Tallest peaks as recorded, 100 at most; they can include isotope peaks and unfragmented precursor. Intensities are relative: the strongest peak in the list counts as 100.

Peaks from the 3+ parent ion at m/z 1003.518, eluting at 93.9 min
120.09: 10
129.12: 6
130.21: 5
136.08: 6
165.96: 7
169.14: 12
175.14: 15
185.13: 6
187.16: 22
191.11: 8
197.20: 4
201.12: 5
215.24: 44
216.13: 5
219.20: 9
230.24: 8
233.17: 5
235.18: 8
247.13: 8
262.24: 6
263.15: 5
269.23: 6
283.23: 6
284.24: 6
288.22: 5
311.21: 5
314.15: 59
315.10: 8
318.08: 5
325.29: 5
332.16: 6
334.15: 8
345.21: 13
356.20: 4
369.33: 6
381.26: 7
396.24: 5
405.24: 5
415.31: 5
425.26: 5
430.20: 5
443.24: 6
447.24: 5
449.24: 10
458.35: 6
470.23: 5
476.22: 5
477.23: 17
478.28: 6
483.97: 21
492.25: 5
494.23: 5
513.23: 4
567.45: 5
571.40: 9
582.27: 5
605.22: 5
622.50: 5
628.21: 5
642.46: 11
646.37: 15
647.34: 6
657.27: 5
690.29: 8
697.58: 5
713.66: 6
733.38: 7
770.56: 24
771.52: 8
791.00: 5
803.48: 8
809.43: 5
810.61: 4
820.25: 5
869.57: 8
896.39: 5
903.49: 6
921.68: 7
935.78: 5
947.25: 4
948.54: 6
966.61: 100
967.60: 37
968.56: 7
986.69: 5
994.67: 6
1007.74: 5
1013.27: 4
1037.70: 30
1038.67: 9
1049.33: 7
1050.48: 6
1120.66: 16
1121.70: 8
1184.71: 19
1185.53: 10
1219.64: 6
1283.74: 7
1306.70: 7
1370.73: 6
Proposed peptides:
- TLVYPANM[+15.9949]TDSSTQLSVM[+15.9949]APVGAALLGLR (99%)
Mods: oxidation on M8 and oxidation on M18; Cleavages seen: 16 of 28; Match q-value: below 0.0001
Fragment annotation: 136.08 imm. Y, 175.14 y1, 187.16 a2, 215.24 b2, 288.22 y2, 314.15 b3, 345.21 y3, 449.24 a4, 458.35 y4, 477.23 b4, 478.28 b4 isotope, 483.97 y10++, 571.40 y5, 642.46 y6, 770.56 y8, 771.52 y8 isotope, 869.57 y9, 966.61 y10, 967.60 y10 isotope, 1037.70 y11, 1038.67 y11 isotope, 1184.71 y12, 1185.53 y12 isotope, 1219.64 b24++, 1283.74 y13, 1370.73 y14

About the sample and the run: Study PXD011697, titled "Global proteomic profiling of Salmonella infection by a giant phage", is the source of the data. Peptides were produced with trypsin as the protease. The data come from Orbitrap Fusion Lumos. The fragment scans are low resolution (about ±0.5 m/z).